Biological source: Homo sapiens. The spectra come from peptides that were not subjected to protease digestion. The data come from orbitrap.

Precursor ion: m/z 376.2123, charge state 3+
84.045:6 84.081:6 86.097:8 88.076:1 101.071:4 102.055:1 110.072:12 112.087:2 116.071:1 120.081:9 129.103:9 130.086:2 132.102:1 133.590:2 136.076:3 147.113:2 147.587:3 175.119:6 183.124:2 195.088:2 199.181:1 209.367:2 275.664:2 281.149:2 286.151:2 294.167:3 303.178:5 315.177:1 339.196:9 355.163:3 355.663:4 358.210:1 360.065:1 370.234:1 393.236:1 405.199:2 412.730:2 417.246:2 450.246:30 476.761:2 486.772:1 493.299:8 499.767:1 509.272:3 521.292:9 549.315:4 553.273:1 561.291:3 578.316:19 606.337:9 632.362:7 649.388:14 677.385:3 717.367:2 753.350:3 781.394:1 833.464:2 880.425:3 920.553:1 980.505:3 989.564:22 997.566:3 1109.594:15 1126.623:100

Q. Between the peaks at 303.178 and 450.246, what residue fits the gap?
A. A residue mass of 147.068, that of phenylalanine (F), matches the observed gap of 147.068.

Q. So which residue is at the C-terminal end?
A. Residue: arginine (R).

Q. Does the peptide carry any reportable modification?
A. No reportable modification.

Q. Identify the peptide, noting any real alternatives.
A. HRVQGVFQR (prob. 0.99)

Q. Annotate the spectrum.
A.
Imm-Q-NH3	84.05
Imm-Q	101.07
Imm-H	110.07
Imm-R-NH3	112.09
Imm-F	120.08
b2++	147.59
y1+	175.12
b5-NH3++	281.15
y2-NH3+	286.15
b2+	294.17
y2+	303.18
b6++	339.20
b3+	393.24
b7++	412.73
y3+	450.25
b8++	476.76
y8-NH3++	486.77
a4+	493.30
b4+	521.29
y4+	549.32
b5-NH3+	561.29
b5+	578.32
y5+	606.34
a6+	649.39
b6+	677.39
y6-NH3+	717.37
y7+	833.46
y8+	989.56
prec+	1126.62

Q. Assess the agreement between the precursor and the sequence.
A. Theoretical m/z = 376.2125, thus error = -0.4 ppm.

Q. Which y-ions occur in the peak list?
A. y1, y2, y3, y4, y5, y7 and y8.

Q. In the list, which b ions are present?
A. b2, b3, b4, b5, b6, b7 and b8.

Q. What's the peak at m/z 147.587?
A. m/z 147.587 is identified as b2++, representing the first 2 residues (HR), charge 2+.